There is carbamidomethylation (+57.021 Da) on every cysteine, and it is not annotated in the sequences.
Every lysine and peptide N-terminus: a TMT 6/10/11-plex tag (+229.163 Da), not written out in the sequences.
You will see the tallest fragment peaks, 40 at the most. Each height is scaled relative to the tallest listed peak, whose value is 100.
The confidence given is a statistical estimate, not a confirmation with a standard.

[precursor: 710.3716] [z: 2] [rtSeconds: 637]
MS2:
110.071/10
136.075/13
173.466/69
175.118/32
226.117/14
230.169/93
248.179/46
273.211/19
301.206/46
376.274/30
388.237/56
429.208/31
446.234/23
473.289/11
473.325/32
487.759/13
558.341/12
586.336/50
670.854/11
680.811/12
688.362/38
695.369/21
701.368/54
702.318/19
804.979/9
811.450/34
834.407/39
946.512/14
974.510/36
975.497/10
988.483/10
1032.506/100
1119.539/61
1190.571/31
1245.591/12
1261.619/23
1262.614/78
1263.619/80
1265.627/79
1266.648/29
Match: ASPTPQYPSSR (99%)
Theoretical neutral mass: 1418.7357 Da | Mass error: -5.0 ppm | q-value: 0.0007 | Protein's organism: Chaetomium thermophilum | Observed mass: 1418.729 Da | Residues whose order the peaks leave open: P3-T4, P5-Q6, P8-S10
Ion assignments: y1 175.118, y4 446.234, y7 834.407, y9 1032.506, y10 1119.539, b1 301.206, b2 388.237, b4 586.336, b6 811.450, b7 974.510, y4-NH3 429.208, a1 273.211, a4 558.341, a7 946.512, parent-H2O++ 701.368, PQ internal 226.117, Y immonium 136.075, cleaved tag 230.169

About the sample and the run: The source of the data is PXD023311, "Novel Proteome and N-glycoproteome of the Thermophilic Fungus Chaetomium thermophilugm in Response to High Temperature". Species of origin: Thermochaetoides thermophila. The study asks how the thermophilic fungus Chaetomium thermophilum adapts to high temperature. Mycelia grown for 3 days at the minimum, optimum and maximum growth temperatures (30, 50 and 55 °C) were compared by TMT-labelled quantitative proteomics and HILIC-enriched N-glycoproteomics. Experimental condition: strain: CGMCC 3.17990; material: mycelium; medium: CCM medium; time: 3 days growth; temperature: 30, 50 and 55 °C mixed in one TMT set; fraction: 10. Protease: trypsin. The peptide ions were fragmented by HCD; the mass spectrometer was Q Exactive Plus.